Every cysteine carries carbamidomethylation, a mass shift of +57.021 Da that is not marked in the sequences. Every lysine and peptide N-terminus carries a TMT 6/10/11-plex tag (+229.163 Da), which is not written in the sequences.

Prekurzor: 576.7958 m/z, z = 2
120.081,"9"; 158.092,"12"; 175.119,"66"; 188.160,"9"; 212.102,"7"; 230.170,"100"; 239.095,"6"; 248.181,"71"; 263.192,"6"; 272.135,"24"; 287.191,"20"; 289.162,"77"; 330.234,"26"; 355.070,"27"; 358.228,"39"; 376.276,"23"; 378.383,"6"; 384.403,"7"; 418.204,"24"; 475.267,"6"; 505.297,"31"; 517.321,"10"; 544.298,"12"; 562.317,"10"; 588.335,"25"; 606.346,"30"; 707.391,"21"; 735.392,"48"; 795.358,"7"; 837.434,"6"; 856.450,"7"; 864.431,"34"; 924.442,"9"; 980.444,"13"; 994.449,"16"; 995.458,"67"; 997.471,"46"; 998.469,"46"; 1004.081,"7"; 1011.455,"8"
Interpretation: GAFTEENR, 99%
Mods: only the fixed ones | Chemical formula: C46[13C]4H78N13[15N]O17 | Calculated mass: 1151.5774 Da | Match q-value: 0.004 | Protein match: Talin-1 (TLN1, Q9Y490) | Taxon: Homo sapiens
Ion assignments:
120.081,"9" <immonium F>; 158.092,"12" <y1-NH3>; 175.119,"66" <y1>; 188.160,"9" <?>; 212.102,"7" <?>; 230.170,"100" <tag ion>; 239.095,"6" <?>; 248.181,"71" <?>; 263.192,"6" <?>; 272.135,"24" <y2-NH3>; 287.191,"20" <b1>; 289.162,"77" <y2>; 330.234,"26" <a2>; 355.070,"27" <?>; 358.228,"39" <b2>; 376.276,"23" <?>; 378.383,"6" <?>; 384.403,"7" <?>; 418.204,"24" <y3>; 475.267,"6" <?>; 505.297,"31" <b3>; 517.321,"10" <?>; 544.298,"12" <?>; 562.317,"10" <?>; 588.335,"25" <b4-H2O>; 606.346,"30" <b4>; 707.391,"21" <a5>; 735.392,"48" <b5>; 795.358,"7" <y6>; 837.434,"6" <?>; 856.450,"7" <?>; 864.431,"34" <b6>; 924.442,"9" <?>; 980.444,"13" <?>; 994.449,"16" <?>; 995.458,"67" <?>; 997.471,"46" <?>; 998.469,"46" <?>; 1004.081,"7" <?>; 1011.455,"8" <?>

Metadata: The sample is from Homo sapiens. Sample conditions: material: lung tissue; clinical group: never-smoker lung adenocarcinoma without EGFR or ALK alteration; extract: tryptic peptides, high-pH reversed-phase fraction, global proteome; fraction: 23. The digestion used trypsin. The fragmentation method was HCD, and the measurements were made on Q Exactive.